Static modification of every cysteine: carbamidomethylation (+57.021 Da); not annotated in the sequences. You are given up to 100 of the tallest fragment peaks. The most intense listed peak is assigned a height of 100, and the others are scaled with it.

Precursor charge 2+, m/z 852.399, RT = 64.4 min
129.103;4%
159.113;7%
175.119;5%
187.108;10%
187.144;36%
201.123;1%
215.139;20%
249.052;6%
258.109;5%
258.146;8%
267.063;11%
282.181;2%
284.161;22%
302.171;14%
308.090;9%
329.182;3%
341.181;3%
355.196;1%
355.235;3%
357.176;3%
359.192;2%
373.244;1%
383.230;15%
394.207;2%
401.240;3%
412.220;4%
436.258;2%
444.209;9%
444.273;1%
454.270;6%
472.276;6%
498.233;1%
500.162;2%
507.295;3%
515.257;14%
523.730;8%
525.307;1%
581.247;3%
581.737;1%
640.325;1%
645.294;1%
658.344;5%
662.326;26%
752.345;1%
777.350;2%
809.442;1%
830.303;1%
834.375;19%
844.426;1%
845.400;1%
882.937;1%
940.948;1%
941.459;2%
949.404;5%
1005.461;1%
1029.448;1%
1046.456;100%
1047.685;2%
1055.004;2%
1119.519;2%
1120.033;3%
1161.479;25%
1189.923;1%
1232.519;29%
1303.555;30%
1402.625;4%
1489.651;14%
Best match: TISVAADPDGDFPNER
Estimated confidence: confident, 99%
Modifications: none | Chemical formula: C72H110N20O28 | Explained intensity: 84% | Bonds covered: 12 of 15 | Protein match: Peroxinectin, putative (IscW_ISCW007552, B7PUM7) | Position in protein: 291-306 | Organism: Ixodes scapularis | Measured neutral mass: 1702.783 Da
Peak identities: int. SV-CO 159.113, y1 175.119, int. SV 187.108, a2 187.144, int. IS 201.123, b2 215.139, int. AAD 258.109, int. SVA 258.146, b3-H2O 284.161, b3 302.171, int. SVAA 329.182, int. VAAD 357.176, a4 373.244, b4-H2O 383.230, b4 401.240, b5-H2O 454.270, b5 472.276, y4-NH3 498.233, y4 515.257, y9++ 523.730, b6-H2O 525.307, y10++ 581.247, b7-H2O 640.325, y5-NH3 645.294, b7 658.344, y5 662.326, y6 777.350, y7 834.375, y8 949.404, y9 1046.456, y10 1161.479, y11 1232.519, y12 1303.555, y13 1402.625, y14 1489.651

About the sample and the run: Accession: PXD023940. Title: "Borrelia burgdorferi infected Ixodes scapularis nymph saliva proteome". Protein digestion was performed with trypsin. Spectra from Q Exactive.